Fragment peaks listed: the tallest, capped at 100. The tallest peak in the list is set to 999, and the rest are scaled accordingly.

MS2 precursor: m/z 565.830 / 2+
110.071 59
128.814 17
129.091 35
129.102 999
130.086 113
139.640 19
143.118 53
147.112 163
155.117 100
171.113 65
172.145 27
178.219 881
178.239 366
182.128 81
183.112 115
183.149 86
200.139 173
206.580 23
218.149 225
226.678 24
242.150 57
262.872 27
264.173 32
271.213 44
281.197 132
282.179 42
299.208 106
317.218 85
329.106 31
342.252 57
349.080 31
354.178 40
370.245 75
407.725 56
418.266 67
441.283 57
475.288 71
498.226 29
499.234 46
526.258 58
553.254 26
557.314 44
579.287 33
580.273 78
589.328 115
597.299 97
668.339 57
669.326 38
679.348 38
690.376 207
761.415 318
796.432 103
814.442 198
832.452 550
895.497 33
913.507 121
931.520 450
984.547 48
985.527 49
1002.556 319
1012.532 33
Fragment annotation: 147.112: y1 +K | 218.149: y2 +A | 317.218: y3 +V | 418.266: y4 +T | 475.288: y5 +G | 589.328: y6 +N | 690.376: y7 +T | 761.415: y8 +A | 832.452: y9 +A | 931.520: y10 +V | 1002.556: y11 +A | 200.139: b2 +KA | 299.208: b3 +V | 370.245: b4 +A | 441.283: b5 +A | 814.442: b9 | 407.725: b9++ | 913.507: b10 +V | 984.547: b11 +A | 129.102: y1-H2O | 130.086: y1-NH3 | 985.527: y11-NH3 | 182.128: b2-H2O | 183.112: b2-NH3 | 281.197: b3-H2O | 282.179: b3-NH3 | 796.432: b9-H2O | 895.497: b10-H2O | 172.145: a2 | 271.213: a3 | 342.252: a4 | 557.314: prec-NH3++ | 143.118: AV-CO internal | 171.113: AV internal | 242.150: AVA internal
Assignment: KAVAATNGTVAK
Probability correct: 99%
Modified residues: none | Elemental formula: C48H87N15O16 | Theoretical neutral mass: 1129.6455 Da | Intensity explained: 70% | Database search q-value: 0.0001 | Observed mass: 1129.645 Da | Residues the ladder does not order: none

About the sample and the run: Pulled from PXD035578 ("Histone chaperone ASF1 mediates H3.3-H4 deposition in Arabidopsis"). Derived from Arabidopsis thaliana. Conditions of this sample: strain: Col-0; method: IP-MS, 140 min gradient, Orbitrap. Proteolysis was carried out with trypsin. Precursor fragmentation: HCD.